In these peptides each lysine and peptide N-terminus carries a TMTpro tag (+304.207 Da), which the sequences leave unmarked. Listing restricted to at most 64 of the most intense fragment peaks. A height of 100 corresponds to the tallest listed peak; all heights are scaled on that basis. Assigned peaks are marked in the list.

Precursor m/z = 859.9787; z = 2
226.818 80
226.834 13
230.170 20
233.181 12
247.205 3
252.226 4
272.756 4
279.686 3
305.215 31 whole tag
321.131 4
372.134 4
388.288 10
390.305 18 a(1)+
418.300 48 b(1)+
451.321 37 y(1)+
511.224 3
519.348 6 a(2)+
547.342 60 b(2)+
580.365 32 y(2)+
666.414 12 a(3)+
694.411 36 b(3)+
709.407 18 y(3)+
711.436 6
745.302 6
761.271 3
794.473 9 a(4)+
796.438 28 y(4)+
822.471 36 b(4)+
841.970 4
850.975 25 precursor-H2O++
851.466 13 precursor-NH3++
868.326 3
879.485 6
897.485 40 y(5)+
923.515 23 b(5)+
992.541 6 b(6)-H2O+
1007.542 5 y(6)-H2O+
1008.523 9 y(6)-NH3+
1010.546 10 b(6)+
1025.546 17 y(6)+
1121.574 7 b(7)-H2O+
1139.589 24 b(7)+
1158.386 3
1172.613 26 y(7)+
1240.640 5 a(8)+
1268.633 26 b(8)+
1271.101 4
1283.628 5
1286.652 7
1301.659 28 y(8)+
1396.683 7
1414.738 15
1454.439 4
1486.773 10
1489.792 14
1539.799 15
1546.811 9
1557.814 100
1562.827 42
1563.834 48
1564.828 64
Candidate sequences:
1) LEFQTSEEK (99%)
Monoisotopic mass: 1717.9384 Da | Precursor mass error: +2.6 ppm | Source protein: Porin (Bd0459, Q6MQK7) | Location: 275-283 | Organism: Bdellovibrio bacteriovorus | Measured neutral mass: 1717.943 Da | Order not fixed by the main ion series: none

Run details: Origin (species): Bdellovibrio bacteriovorus HD100. The study measures the proteome of the predatory bacterium Bdellovibrio bacteriovorus HD100 across its whole predatory life cycle on Escherichia coli K-12 MG1655 prey, sampling from 15 min to 7 h after mixing, plus attack-phase predator and prey-only controls. Each biological replicate (five in total) was TMTpro 18-plex labelled with a pooled reference, then fractionated at high pH before LC-MS/MS. Sample conditions: strain: HD100 and K-12 MG1655; material: cell pellet; genotype: wild type; medium: Ca/HEPES buffer. Protease for the digest: trypsin. MS used: Orbitrap Fusion Lumos.